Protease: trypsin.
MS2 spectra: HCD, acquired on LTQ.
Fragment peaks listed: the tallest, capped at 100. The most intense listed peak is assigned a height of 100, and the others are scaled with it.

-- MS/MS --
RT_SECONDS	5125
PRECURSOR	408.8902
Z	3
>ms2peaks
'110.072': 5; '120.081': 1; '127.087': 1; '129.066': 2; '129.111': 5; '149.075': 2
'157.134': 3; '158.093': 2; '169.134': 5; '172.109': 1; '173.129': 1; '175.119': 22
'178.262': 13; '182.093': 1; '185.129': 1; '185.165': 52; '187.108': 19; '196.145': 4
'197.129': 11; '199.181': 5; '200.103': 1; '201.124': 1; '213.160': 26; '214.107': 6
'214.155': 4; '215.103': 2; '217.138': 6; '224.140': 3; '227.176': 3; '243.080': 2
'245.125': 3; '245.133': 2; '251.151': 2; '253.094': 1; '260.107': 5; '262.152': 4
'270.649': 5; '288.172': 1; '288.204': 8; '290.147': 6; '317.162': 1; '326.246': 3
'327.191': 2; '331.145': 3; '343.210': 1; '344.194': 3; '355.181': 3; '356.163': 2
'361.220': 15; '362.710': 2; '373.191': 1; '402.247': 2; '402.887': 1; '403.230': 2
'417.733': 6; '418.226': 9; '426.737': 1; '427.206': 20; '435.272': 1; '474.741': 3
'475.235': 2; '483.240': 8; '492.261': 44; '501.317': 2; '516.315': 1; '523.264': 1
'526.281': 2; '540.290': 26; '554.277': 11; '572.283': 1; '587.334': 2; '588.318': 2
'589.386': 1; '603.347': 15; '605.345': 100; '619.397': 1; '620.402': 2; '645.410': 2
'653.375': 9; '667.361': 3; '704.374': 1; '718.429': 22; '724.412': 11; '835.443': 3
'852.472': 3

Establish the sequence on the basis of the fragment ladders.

From precursor m/z 408.8902 and charge 3+, the neutral mass comes to 1223.649 Da.

The y series is read from the C-terminus and starts from water plus a proton (19.018):
y1 175.119: +156.101 = R
y2 290.147: +115.028 = D
y3 427.206: +137.059 = H
y4 540.290: +113.084 = L/I
y5 653.375: +113.085 = L/I
y6 724.412: +71.037 = A
y7 852.472: +128.060 = Q
From the last y ion up to MH+: 372.18 = residues not identified by this step

The b series goes from the N-terminus, and its starting value is a proton (1.007):
b? 373.191: +372.184 = residues not identified by this step
b? 572.283: +199.092 = a gap consistent with A + Q

Putting the steps together: {372.184}QALLHDR. This is not a full sequence. L = Leu or Ile.

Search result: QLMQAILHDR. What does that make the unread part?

QLM weighs 372.183, for the gap of 372.184.
Its calculated mass is 1223.644 Da, and the precursor gives 1223.649.

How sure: 0.99
Peak identities:
imm. H	110.07
y(1)-NH3	158.09
y(1)	175.12
y(3) 2+	214.11
a(2)	214.16
b(2)-H2O	224.14
y(4) 2+	270.65
y(2)	290.15
y(5) 2+	327.19
int(MQA)	331.15
b(3)-H2O	355.18
b(3)-NH3	356.16
y(6) 2+	362.71
b(3)	373.19
p-H2O 3+	402.89
y(7)-H2O 2+	417.73
y(7)-NH3 2+	418.23
y(7) 2+	426.74
y(3)	427.21
int(AILH)	435.27
b(4)-H2O	483.24
y(8) 2+	492.26
y(4)-NH3	523.26
y(4)	540.29
b(5)-H2O	554.28
b(5)	572.28
y(5)	653.38
b(6)-H2O	667.36
y(6)	724.41
y(7)-NH3	835.44
y(7)	852.47